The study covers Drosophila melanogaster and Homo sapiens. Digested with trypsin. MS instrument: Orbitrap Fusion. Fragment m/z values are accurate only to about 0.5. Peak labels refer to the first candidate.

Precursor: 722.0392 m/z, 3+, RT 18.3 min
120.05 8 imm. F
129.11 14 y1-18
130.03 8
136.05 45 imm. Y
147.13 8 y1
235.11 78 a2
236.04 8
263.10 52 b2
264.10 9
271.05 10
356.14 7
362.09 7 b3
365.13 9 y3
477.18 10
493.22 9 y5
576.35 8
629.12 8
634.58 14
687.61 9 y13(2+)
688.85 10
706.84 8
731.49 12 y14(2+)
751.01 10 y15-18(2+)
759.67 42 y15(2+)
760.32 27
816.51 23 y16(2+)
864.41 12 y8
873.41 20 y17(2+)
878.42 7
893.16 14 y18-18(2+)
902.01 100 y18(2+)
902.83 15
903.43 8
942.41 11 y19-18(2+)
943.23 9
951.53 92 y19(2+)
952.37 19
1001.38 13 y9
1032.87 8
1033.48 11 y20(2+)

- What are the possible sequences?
  VYVGNLGSSASKHEIEGAFAK (prob. 99%)

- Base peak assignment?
  Assignment for m/z 902.01: y18(2+), i.e. the last 18 residues (GNLGSSASKHEIEGAFAK), charge 2+.

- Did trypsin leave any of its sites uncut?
  The peptide has 1, after K12.